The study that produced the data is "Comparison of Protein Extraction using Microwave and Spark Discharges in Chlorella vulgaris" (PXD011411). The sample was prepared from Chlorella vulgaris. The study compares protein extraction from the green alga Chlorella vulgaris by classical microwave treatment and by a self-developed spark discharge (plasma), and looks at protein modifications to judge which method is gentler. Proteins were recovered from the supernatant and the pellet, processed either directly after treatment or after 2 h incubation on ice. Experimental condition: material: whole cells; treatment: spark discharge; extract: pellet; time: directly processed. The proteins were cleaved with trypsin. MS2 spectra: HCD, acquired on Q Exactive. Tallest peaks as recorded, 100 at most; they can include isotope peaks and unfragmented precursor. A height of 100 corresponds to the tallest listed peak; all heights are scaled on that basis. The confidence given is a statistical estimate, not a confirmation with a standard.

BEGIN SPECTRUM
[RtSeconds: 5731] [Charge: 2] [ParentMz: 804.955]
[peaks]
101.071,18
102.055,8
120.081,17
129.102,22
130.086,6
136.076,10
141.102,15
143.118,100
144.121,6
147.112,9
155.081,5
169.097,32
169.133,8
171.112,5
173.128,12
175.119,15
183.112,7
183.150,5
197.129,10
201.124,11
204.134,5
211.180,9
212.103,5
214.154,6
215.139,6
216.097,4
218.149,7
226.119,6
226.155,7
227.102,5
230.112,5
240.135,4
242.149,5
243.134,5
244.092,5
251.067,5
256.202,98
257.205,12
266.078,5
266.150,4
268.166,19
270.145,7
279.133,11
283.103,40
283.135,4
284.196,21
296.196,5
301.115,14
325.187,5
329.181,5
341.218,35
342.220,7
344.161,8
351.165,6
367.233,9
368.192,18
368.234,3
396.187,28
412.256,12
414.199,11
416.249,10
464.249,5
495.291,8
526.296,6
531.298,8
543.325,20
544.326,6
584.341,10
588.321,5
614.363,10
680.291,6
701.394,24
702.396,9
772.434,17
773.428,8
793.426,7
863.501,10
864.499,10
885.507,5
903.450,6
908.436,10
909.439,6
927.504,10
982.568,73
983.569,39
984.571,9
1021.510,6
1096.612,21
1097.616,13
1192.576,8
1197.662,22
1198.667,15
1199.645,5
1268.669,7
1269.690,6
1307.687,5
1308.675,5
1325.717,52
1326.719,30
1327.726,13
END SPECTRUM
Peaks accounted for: y1+ +R 175.119 | y5+ 543.325 | y6+ +A 614.363 | y7+ +S 701.394 | y8+ +A 772.434 | y9+ +L 885.507 | y10+ +P 982.568 | y11+ +N 1096.612 | y12+ +T 1197.662 | y14+ +GA 1325.717 | b1+ +(cam)-L 171.112 | b2+ +I 284.196 | b3+ +G 341.218 | b4+ +A 412.256 | y5-NH3+ 526.296 | b5-H2O+ 495.291 | a1+ 143.118 | a2+ 256.202 | int(AP-CO) 141.102 | int(PG) 155.081 | int(AP) 169.097 | int(TI-H2O) 197.129 | int(NP) 212.103 | int(TI) 215.139 | int(TN) 216.097 | int(APG) 226.119 | int(GAT) 230.112 | int(IGA) 242.149 | int(NPL) 325.187 | a1+ isotope 144.121 | a2+ isotope 257.205 | b3+ isotope 342.220 | y5+ isotope 544.326 | y7+ isotope 702.396 | y10+ isotope 983.569 | y10+ 2nd isotope 984.571 | y11+ isotope 1097.616 | y12+ isotope 1198.667 | y14+ isotope 1326.719 | y14+ 2nd isotope 1327.726
ID: (cam)-LIGATNPLASAPGTIR (85%)
Modifications: carbamidomethylation on the N-terminus | Formula: C70H121N21O22 | Theoretical neutral mass: 1607.8995 Da | Share of listed intensity explained: 60% | Cleavages seen: 12 of 15 | Protein: Nucleoside diphosphate kinase (D9Q98_001017, A0A9D4Z1R2) | Residues: 87-102 | Organism: Chlorella vulgaris | Neutral mass: 1607.895 Da